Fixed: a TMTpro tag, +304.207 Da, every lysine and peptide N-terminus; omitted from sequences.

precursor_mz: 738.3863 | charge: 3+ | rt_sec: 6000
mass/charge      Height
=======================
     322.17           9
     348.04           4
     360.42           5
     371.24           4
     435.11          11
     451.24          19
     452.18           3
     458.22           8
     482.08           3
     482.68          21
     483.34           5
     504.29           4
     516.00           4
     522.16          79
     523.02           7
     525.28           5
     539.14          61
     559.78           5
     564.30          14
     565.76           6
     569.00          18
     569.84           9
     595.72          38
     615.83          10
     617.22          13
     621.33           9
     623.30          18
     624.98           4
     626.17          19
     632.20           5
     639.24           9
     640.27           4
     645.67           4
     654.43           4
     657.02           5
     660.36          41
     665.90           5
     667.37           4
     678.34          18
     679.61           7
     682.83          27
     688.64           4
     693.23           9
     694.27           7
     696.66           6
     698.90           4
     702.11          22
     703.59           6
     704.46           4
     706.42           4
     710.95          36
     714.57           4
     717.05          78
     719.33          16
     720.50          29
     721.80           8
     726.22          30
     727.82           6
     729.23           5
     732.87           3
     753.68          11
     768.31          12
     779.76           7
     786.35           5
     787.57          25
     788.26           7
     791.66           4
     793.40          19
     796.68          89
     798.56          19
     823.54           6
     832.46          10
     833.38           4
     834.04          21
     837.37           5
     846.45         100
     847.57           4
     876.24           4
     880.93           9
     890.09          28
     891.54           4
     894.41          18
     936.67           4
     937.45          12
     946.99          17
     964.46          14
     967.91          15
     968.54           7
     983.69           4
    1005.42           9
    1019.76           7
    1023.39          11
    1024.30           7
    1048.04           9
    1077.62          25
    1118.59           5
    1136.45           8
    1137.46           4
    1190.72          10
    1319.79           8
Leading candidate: ALQEW(diox)ILETDGVSLM(ox)R
P(correct): 0.90
Other possibilities: none
Modified residues: dioxidation on W5 and oxidation on M15
Calculated mass: 2212.1370 Da
Intensity explained: 46%
Bonds covered: 10 of 15
Source protein: DNA-directed RNA polymerase II subunit RPB1 (Polr2a, P08775)
Organism: Mus musculus
Neutral mass: 2212.137 Da
Residues the ladder does not order: A1-W5, M15-R16
Interpreted peaks:
  322.17 y2
  435.11 y3
  522.16 y4
  621.33 y5
  678.34 y6
  793.40 y7
  894.41 y8
  1023.39 y9
  1136.45 y10
  569.00 y10^2
  964.46 b5
  1077.62 b6
  1190.72 b7
  1319.79 b8
  660.36 b8^2
  710.95 b9^2
  768.31 b10^2
  796.68 b11^2
  846.45 b12^2
  890.09 b13^2
  946.99 b14^2
  504.29 y4-18
  1005.42 y9-18
  702.11 b9-18^2
  880.93 b13-18^2
  937.45 b14-18^2
  523.02 y4+i
  1024.30 y9+i
  1137.46 y10+i

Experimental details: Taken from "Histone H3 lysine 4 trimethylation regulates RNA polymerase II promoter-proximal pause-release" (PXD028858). The sample was taken from Mus musculus. Sample details: strain: E14 embryonic stem cells, DPY30-mAID; material: cells; extract: immunoprecipitate; mixed conditions: vehicle (DMSO) 0 h and auxin 8 h; anti-RNA polymerase II and IgG control pull-downs. Digested with trypsin. Run on Orbitrap Fusion Lumos, fragmented with CID. MS2 resolution: low (0.5 m/z tolerance).